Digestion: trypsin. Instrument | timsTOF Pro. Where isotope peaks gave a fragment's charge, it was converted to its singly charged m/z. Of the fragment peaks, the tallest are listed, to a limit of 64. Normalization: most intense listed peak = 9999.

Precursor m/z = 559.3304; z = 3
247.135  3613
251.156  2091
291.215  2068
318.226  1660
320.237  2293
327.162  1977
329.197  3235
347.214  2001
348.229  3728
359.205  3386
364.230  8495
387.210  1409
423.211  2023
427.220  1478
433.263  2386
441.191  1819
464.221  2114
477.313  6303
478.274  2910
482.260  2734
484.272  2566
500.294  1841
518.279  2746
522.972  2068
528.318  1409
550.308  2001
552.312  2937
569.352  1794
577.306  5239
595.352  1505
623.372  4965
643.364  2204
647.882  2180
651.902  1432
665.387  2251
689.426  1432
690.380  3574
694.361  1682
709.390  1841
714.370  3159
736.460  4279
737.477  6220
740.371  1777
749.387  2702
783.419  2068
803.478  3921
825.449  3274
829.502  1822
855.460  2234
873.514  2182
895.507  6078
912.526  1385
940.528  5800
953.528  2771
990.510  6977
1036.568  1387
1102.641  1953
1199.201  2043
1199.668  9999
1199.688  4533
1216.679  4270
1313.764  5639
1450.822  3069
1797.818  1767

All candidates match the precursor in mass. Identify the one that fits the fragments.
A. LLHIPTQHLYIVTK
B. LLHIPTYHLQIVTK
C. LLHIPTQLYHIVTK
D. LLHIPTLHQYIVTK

Answer: A (LLHIPTQHLYIVTK). Matched b and y ions: 11 for A, 6 for B, 8 for C and 7 for D.

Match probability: 99%
Labelled peaks: 364.230 [b3], 464.221 [internal PTQH], 477.313 [b4], 577.306 [internal PTQHL], 623.372 [y5], 647.882 [y11-H2O++], 665.387 [b11++], 736.460 [y6], 740.371 [internal PTQHLY], 803.478 [b7], 873.514 [y7], 940.528 [b8], 1102.641 [y9], 1199.668 [b10-NH3], 1199.688 [y10], 1216.679 [b10]